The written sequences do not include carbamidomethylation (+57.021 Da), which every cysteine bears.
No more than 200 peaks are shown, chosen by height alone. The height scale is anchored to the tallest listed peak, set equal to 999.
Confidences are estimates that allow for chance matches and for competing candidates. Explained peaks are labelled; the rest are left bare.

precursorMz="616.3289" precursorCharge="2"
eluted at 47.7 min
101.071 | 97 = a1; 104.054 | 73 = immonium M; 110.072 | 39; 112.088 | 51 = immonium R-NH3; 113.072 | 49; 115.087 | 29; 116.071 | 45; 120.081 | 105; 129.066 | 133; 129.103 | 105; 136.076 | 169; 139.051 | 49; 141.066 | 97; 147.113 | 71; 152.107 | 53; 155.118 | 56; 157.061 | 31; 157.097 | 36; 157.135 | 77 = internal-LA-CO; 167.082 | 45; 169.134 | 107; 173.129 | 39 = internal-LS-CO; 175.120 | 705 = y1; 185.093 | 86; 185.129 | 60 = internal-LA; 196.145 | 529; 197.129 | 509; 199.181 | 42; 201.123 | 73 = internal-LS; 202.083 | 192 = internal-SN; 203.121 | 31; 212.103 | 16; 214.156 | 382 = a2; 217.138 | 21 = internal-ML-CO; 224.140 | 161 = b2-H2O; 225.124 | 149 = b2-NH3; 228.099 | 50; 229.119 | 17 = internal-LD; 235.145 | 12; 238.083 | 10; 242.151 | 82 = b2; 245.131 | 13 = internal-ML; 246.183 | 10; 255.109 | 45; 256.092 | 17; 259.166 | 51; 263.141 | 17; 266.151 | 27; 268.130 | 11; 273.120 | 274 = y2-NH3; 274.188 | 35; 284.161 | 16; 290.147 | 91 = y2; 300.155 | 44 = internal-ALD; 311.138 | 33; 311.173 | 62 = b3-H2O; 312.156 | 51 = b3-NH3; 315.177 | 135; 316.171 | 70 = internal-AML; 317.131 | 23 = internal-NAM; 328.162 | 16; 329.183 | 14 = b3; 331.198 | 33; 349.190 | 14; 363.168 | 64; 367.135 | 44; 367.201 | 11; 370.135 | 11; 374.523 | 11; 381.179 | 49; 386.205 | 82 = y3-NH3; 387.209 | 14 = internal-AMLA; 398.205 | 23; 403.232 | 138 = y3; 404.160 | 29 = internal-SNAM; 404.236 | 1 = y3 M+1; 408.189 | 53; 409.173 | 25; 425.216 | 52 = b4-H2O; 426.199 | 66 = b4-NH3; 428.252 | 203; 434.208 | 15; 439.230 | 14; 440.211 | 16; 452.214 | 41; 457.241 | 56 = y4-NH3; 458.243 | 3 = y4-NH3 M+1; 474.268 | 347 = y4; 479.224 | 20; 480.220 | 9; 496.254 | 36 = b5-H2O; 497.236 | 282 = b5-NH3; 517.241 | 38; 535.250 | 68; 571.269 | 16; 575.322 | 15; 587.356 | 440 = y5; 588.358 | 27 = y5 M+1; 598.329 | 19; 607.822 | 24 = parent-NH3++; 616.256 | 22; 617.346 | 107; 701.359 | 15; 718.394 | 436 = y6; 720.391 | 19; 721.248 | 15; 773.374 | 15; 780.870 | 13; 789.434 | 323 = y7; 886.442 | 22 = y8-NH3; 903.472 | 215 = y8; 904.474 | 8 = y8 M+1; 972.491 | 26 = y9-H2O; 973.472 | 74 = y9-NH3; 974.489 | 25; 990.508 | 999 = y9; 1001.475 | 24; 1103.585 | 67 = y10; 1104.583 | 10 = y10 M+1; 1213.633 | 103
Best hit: QLSNAMLALDR
Match confidence: 99%
Modifications: none
Chemical formula: C51H90N16O17S
Share of listed intensity explained: 62%
Protein: Uncharacterized protein (HMPREF9195_01049, A0AA87TF90)
Protein positions: 56-66

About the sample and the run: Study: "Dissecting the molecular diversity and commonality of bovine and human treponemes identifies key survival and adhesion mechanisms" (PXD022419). The digestion used trypsin. Note that the instrument was Q Exactive.